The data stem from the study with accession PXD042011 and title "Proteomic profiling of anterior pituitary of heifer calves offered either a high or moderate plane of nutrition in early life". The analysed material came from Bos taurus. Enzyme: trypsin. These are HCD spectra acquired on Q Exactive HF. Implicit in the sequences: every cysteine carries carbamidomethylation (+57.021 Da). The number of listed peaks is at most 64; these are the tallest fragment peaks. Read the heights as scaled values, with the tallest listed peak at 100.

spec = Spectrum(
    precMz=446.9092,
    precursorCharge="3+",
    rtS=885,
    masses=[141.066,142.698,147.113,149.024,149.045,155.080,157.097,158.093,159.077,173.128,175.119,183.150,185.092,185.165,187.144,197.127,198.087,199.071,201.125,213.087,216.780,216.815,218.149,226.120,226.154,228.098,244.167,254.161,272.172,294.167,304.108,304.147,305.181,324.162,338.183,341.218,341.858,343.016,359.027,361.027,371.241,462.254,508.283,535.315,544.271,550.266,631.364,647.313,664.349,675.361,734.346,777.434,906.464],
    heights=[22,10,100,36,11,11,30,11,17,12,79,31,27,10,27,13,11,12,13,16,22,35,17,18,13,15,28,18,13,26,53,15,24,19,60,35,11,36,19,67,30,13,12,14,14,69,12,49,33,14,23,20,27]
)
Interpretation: HRIQELEQSAK, probability 99%
PTMs: none | Elemental formula: C56H95N19O19 | Monoisotopic mass: 1337.7052 Da | Mass error: +0.5 ppm | From protein: BCL2 interacting protein 1 (BNIP1, A0ABI0NZA1) | Protein positions: 56-66 | Organism: Bos taurus | Precursor neutral mass: 1337.706 Da | Order not shown by the fragments: H1-R2, I3-Q4
Fragment matches:
147.11  y1
338.18  y6++
664.35  b5
906.46  b7
294.17  b2
305.18  y3
777.43  b6
324.16  b5-NH3++
218.15  y2
544.27  y5-H2O
535.32  b4
675.36  y6
201.13  y2-NH3